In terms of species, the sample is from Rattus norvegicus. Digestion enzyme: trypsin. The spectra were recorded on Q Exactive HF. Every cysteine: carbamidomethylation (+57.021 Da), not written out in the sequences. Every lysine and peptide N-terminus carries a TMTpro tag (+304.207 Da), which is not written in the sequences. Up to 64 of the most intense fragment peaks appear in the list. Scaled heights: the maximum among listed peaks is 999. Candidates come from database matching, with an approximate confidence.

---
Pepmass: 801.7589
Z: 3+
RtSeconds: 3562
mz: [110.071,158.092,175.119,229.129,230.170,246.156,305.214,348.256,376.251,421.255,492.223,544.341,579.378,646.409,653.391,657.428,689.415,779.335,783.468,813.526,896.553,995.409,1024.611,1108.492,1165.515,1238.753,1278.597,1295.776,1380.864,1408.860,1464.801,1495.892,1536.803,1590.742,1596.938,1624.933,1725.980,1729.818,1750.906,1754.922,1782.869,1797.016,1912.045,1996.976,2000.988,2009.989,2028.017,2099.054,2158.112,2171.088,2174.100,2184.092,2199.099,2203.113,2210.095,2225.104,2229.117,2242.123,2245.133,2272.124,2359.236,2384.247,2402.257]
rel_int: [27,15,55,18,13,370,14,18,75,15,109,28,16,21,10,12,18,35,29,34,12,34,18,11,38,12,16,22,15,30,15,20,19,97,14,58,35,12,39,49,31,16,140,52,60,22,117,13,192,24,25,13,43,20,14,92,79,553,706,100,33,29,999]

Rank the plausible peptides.
- APAIRPGGTLGLSETADMDAR 99%

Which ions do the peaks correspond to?
y1-17 (158.092), y1 (175.119), y2-17 (229.129), y2 (246.156), tag ion (305.214), a1 (348.256), b1 (376.251), y4 (492.223), b3 (544.341), b4 (657.428), y7 (779.335), b5 (813.526), y9 (995.409), y10 (1108.492), y11 (1165.515), b10 (1238.753), y12 (1278.597), b11 (1295.776), a12 (1380.864), b12 (1408.860), b13 (1495.892), y16 (1590.742), a14 (1596.938), b14 (1624.933), b15 (1725.980), y17-17 (1729.818), b16 (1797.016), b17 (1912.045), y20-18 (2009.989), y20 (2028.017), b19 (2158.112)

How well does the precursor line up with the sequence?
Expected m/z 801.7589; deviation 0.0 ppm.

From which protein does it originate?
Tankyrase 1 binding protein 1 (Tnks1bp1, D3ZF26), residues 1561 to 1581.

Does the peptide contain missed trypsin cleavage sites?
Zero.